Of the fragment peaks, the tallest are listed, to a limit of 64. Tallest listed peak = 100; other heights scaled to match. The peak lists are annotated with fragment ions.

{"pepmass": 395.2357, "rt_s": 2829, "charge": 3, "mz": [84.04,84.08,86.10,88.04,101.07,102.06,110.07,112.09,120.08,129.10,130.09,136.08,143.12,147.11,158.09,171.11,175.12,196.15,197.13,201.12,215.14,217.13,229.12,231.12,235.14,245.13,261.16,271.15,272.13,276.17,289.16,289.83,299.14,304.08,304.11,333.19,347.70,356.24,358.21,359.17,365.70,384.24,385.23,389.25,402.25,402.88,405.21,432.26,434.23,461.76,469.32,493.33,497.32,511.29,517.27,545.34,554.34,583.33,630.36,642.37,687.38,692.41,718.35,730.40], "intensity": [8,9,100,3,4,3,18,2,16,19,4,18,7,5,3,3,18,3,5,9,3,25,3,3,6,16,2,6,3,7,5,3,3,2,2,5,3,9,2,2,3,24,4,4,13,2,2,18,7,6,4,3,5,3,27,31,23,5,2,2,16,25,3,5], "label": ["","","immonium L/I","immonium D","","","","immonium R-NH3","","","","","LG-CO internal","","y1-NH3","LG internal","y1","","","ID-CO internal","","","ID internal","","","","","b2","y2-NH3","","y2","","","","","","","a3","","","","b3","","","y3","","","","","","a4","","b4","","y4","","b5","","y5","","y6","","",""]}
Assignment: RNLLGIDINR (prob. 0.99)
Modified residues: none; Monoisotopic mass: 1182.6833 Da; Error: +1.7 ppm; Cleavages seen: 8 of 9; Neutral mass: 1182.685 Da

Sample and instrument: Source species: Maribacter sp. MAR_2009_72. The peptides come from proteins digested with trypsin. Setup: Q Exactive HF, HCD.